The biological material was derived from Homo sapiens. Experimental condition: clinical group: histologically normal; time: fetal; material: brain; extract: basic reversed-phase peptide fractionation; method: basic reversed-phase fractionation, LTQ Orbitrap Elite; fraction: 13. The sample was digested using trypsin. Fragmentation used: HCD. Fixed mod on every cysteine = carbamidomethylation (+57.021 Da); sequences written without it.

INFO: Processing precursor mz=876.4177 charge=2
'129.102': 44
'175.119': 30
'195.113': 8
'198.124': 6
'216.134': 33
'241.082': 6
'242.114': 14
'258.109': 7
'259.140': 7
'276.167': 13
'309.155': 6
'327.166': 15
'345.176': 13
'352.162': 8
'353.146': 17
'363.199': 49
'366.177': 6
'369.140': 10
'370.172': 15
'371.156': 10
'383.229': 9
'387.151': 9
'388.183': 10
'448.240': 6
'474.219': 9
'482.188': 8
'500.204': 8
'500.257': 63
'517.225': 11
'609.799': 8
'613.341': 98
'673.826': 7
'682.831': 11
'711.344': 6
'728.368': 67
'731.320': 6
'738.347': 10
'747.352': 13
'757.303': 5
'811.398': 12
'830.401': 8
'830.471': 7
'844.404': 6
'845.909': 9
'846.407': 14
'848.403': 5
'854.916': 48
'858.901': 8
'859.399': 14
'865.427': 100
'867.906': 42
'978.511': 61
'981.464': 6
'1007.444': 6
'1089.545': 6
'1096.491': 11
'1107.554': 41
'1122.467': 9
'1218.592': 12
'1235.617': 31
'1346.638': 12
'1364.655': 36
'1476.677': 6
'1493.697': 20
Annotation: y1 at 175.12 | y2 at 276.17 | y3 at 363.20 | y4 at 500.26 | y5 at 613.34 | y6 at 728.37 | y7 at 865.43 | y8 at 978.51 | y9 at 1107.55 | y10 at 1235.62 | y11 at 1364.66 | y11^2 at 682.83 | y12 at 1493.70 | y12^2 at 747.35 | y13^2 at 811.40 | b2 at 259.14 | b3 at 388.18 | b4 at 517.23 | b12 at 1476.68 | y6-NH3 at 711.34 | y7-NH3 at 848.40 | y9-H2O at 1089.55 | y10-NH3 at 1218.59 | y10-NH3^2 at 609.80 | y11-H2O at 1346.64 | y11-H2O^2 at 673.83 | y12-H2O^2 at 738.35 | b2-NH3 at 242.11 | b3-H2O at 370.17 | b3-NH3 at 371.16 | b4-NH3 at 500.20 | b6-NH3 at 757.30 | b8-NH3 at 1007.44 | b9-NH3 at 1122.47 | p-NH3^2 at 867.91 | int(EQ) at 258.11 | int(LHD) at 366.18 | int(EEQ-H2O) at 369.14 | int(EEQ) at 387.15
Likeliest peptide: [Carbamyl]-SKEEQELHDIHSTR
Estimated probability: 99%
Alternative assignments: none close
Mods: carbamylation on the N-terminus; Formula: C71H114N24O28; Precursor mass error: -1.5 ppm; Backbone bonds with an ion: 13 of 13; From protein: Neuronal membrane glycoprotein M6-a (GPM6A, P51674); Precursor neutral mass: 1750.821 Da